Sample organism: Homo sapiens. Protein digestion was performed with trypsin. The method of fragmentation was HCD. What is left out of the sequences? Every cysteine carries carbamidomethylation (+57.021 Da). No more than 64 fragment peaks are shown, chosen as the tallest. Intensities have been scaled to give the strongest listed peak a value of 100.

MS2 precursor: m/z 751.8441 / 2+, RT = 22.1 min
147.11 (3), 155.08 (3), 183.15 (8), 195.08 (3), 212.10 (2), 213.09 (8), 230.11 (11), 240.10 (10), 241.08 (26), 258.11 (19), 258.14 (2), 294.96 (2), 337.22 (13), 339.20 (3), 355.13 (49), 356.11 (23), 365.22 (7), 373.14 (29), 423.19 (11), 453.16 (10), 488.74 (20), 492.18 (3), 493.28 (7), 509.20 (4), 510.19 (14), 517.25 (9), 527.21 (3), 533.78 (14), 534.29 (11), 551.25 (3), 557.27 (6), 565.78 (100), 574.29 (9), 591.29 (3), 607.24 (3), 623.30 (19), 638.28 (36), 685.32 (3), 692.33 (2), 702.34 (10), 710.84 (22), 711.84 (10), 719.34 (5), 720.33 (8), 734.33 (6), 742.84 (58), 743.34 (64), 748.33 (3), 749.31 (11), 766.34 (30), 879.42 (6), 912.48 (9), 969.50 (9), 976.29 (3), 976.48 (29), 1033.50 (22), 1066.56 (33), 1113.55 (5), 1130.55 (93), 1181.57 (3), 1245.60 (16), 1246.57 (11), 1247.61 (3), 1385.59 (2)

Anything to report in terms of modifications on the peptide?
Yes, it is modified: oxidation on M11.

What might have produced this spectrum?
QEDPGPIQSQM[Oxidation]EK
How sure: 0.99

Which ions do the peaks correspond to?
- y1 +K, 147.11
- y3 +M[Oxidation]E, 423.19
- y4 +Q, 551.25
- y5 +S, 638.28
- y6 +Q, 766.34
- y7 +I, 879.42
- y8 +P, 976.48
- y8++, 488.74
- y9 +G, 1033.50
- y9++, 517.25
- y10 +P, 1130.55
- y10++, 565.78
- y11++ +D, 623.30
- b2 +QE, 258.11
- b3 +D, 373.14
- b5 +PG, 527.21
- y2-H2O, 258.14
- y5-CH4SO, 574.29
- y6-CH4SO, 702.34
- y6-H2O, 748.33
- y6-NH3, 749.31
- y8-CH4SO, 912.48
- y9-CH4SO, 969.50
- y10-CH4SO, 1066.56
- y10-CH4SO++, 533.78
- y10-NH3++, 557.27
- y11-CH4SO++, 591.29
- b2-H2O, 240.10
- b2-NH3, 241.08
- b3-H2O, 355.13
- b3-NH3, 356.11
- b4-NH3, 453.16
- b5-H2O, 509.20
- b5-NH3, 510.19
- b6-NH3, 607.24
- b7-H2O, 719.34
- a2, 230.11
- parent-H2O++, 742.84
- int PG, 155.08
- int DP, 213.09
- int PIQ, 339.20
- int PGPI, 365.22
- int SQM[Oxidation]E, 492.18
- int PGPIQ, 493.28
- parent-H2O++ isotope, 743.34

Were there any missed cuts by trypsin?
None were missed.

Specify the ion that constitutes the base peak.
m/z 565.78 is due to y10++, that is, the last 10 residues (PGPIQSQMEK), charge 2+.

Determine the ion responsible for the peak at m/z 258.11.
The peak at m/z 258.11 belongs to b2, i.e. the first 2 residues (QE), charge 1+.

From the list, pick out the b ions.
b2, b3 and b5.